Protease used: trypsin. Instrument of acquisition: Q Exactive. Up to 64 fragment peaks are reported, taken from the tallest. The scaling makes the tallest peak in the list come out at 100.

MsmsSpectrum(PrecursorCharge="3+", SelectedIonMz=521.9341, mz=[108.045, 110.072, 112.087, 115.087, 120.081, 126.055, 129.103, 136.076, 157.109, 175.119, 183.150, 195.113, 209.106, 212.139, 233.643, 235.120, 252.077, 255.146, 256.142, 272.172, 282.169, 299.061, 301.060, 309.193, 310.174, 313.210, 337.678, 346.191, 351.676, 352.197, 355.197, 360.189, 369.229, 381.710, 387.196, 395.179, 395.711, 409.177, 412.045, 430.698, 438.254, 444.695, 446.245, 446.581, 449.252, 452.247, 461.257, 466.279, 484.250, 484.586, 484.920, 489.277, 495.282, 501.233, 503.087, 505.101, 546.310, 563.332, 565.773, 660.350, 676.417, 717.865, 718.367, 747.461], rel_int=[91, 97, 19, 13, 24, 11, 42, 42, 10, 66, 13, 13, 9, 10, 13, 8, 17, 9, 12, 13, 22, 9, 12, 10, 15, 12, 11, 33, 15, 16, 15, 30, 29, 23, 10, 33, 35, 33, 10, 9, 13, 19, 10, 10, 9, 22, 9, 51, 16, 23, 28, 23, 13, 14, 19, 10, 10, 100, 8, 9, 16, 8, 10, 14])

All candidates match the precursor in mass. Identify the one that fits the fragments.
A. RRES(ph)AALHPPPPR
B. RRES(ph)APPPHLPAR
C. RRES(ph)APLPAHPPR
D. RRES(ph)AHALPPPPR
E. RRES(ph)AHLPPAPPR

Best fit: D
Counting the matched b and y ions gives 10 for A, 3 for B, 5 for C, 14 for D and 7 for E.

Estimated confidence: 0.99
Ion assignments: 175.119 = y1 +R; 272.172 = y2 +P; 369.229 = y3 +P; 466.279 = y4 +P; 233.643 = y4 2+; 563.332 = y5 +P; 282.169 = y5 2+; 676.417 = y6 +L; 747.461 = y7 +A; 313.210 = b2 +RR; 157.109 = b2 2+; 409.177 = b6 2+; 444.695 = b7 2+ +A; 501.233 = b8 2+ +L; 255.146 = y2-NH3; 352.197 = y3-NH3; 449.252 = y4-NH3; 546.310 = y5-NH3; 256.142 = b4-H3PO4 2+; 360.189 = b6-H3PO4 2+; 395.711 = b7-H3PO4 2+; 452.247 = b8-H3PO4 2+; 489.277 = prec-H3PO4 3+; 195.113 = PP internal; 209.106 = AH internal; 110.072 = imm(H); 112.087 = imm(R-NH3)